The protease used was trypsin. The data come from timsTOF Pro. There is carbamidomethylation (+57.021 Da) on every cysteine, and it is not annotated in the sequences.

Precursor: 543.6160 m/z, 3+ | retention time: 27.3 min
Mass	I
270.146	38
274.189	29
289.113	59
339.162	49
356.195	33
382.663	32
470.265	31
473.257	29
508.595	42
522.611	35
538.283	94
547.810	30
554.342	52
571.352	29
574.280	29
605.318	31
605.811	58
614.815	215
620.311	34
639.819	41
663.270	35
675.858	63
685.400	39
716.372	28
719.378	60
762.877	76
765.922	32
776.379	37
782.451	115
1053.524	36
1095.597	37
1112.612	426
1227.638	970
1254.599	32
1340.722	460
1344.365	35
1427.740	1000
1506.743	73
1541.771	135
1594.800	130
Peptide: SNSIDSSRPNPSLVR
Confidence: 0.99
Chemical formula: C66H113N23O25
Theoretical neutral mass: 1627.8278 Da
Share of listed intensity explained: 70%
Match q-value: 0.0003
Order not fixed by the main ion series: S1-N2, S6-R8, P11-L13, V14-R15
Fragment annotation: 274.189 [y2], 289.113 [b3], 547.810 [y10-H2O++], 571.352 [y5], 605.318 [y11-H2O++], 605.811 [y11-NH3++], 685.400 [y6], 762.877 [y14-NH3++], 782.451 [y7], 1095.597 [y10-NH3], 1112.612 [y10], 1227.638 [y11], 1340.722 [y12], 1427.740 [y13]